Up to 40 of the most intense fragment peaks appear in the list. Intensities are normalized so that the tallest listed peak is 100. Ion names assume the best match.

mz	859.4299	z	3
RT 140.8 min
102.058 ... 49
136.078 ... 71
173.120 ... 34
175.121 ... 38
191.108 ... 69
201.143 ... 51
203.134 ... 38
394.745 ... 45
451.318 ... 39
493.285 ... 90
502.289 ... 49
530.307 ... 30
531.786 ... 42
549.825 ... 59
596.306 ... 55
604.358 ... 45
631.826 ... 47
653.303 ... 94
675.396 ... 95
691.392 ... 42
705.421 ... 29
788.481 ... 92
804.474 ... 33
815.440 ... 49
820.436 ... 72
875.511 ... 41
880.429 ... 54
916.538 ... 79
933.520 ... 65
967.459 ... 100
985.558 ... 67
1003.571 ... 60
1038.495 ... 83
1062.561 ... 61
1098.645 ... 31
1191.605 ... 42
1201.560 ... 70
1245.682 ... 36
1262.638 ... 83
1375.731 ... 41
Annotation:
* 175.121 = y1+
* 653.303 = y5+
* 880.429 = y8+
* 967.459 = y9+
* 1038.495 = y10+
* 1201.560 = y11+
* 820.436 = b5+
* 933.520 = b6+
* 1062.561 = b7+
* 1191.605 = b8+
* 1262.638 = b9+
* 1375.731 = b10+
* 136.078 = imm Y
Best match: [iTRAQ8plex]-TIEGDLEEALYASGAVPEHDR
Chance of being right: 99%
Molecular formula: C104[13C]7H174N29[15N]O40
Precursor error: -1.2 ppm
Explained intensity: 38%
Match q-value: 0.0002
Measured neutral mass: 2575.268 Da
Residues whose order the peaks leave open: T1-D5, G14-V16, P17-D20

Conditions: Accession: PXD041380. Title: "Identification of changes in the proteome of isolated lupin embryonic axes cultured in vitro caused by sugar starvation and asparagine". Species in the dataset: Lupinus albus and Lupinus mutabilis. Recorded for this sample: material: embryonic axes; time: 96 h in vitro culture; medium: Heller medium. Enzyme used for proteolysis: trypsin. Acquisition was done on Q Exactive.